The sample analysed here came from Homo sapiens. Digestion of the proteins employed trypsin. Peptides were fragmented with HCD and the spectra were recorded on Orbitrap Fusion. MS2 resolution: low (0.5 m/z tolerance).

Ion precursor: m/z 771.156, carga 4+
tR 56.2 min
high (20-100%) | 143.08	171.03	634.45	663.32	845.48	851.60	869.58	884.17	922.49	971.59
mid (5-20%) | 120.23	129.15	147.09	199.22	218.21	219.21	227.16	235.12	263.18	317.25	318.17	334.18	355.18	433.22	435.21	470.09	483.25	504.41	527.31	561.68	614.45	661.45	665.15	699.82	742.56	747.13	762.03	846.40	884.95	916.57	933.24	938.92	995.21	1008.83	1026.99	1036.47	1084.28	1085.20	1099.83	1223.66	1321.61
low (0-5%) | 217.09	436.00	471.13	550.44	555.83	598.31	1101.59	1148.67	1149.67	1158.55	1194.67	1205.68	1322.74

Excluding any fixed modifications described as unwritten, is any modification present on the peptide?
Yes. On the peptide: phosphorylation on S20.

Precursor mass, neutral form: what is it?
3080.595 Da, i.e. (m/z − 1.00728) × 4.

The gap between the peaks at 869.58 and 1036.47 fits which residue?
Observed difference: 166.89. Matching residue: serine (S) with phosphorylation. Residue mass: 167.00.

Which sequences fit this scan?
1) VAFDPEQKPLHGVLKTPTSS[Phospho]PASSPLVAK	95%

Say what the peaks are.
ion	m/z
y25^3+	884.17
b2	171.03
y9	869.58
y9-H2O or y24^3+	851.60
y26^3+ or b26^3+	922.49
a2	143.08
y21^2+	1084.28
parent-H3PO4^4+	747.13
y6	614.45
y2	218.21
b22-H3PO4^3+	762.03
y13^2+	661.45
y28^3+	995.21
y1-H2O	129.15
b4	433.22
y1	147.09
y3	317.25
y10	1036.47
immonium F	120.23
y10-H3PO4^2+	470.09
y9^2+	435.21
y13	1321.61
y13-H3PO4	1223.66
y5	527.31
y13 isotope	1322.74